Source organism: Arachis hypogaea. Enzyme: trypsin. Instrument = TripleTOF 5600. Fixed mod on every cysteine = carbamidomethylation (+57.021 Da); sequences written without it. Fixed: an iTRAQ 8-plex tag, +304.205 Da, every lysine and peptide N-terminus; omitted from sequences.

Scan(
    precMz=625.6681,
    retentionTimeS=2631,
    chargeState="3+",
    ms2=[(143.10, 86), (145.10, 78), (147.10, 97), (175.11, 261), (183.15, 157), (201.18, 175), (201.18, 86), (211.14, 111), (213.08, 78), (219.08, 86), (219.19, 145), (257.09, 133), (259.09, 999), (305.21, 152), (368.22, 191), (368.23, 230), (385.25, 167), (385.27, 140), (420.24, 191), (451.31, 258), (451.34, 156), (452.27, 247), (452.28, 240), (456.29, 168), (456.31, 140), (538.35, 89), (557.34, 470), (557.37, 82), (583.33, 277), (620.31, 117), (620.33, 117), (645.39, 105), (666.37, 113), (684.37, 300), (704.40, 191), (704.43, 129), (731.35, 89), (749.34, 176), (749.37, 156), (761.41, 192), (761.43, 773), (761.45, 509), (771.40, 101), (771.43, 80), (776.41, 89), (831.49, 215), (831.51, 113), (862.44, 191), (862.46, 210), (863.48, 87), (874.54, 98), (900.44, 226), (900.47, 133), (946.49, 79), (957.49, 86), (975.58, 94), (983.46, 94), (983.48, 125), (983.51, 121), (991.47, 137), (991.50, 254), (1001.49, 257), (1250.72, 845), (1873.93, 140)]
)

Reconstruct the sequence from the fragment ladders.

Precursor record: m/z 625.6681 | charge 3+ | neutral mass 1873.982 Da.

y ladder from the C-terminus, baseline water + proton = 19.018:
y 385.25: +366.23 = an unresolved gap
y 456.29: +71.04 = A
y 557.34: +101.05 = T
y 704.40: +147.06 = F
y 761.43: +57.03 = G
y 975.58: +214.15 = a gap consistent with L/I + T
Whole peptide (MH+) minus the last y ion: 899.41 = an unresolved gap

From a start of one proton (1.007), the b ions read from the N-terminal end:
b1 452.28: +451.27 = F with the terminal +304.21
b2 583.33: +131.05 = M
b3 684.37: +101.04 = T
b4 771.40: +87.03 = S
b5 900.44: +129.04 = E
b6 1001.49: +101.05 = T

Across the two ladders, b 1001.49 to the complement of y 761.43: 113.08 = L/I

That gives FMTSETLGFTA[366.23 Da]; these steps do not settle the rest. Mass does not tell L from I, so L stands for either.

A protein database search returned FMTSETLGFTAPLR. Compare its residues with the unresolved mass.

366.23 = PLR (calculated 366.238)
Peptide mass: 1873.991 Da (calculated).

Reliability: high
Peak identities:
- y(3), 385.25
- y(4), 456.29
- y(5), 557.34
- y(6), 704.40
- y(7), 761.43
- y(9), 975.58
- b(1), 452.28
- b(2), 583.33
- b(3), 684.37
- b(4), 771.40
- b(5), 900.44
- b(6), 1001.49
- y(3)-NH3, 368.23
- b(3)-H2O, 666.37
- b(6)-H2O, 983.48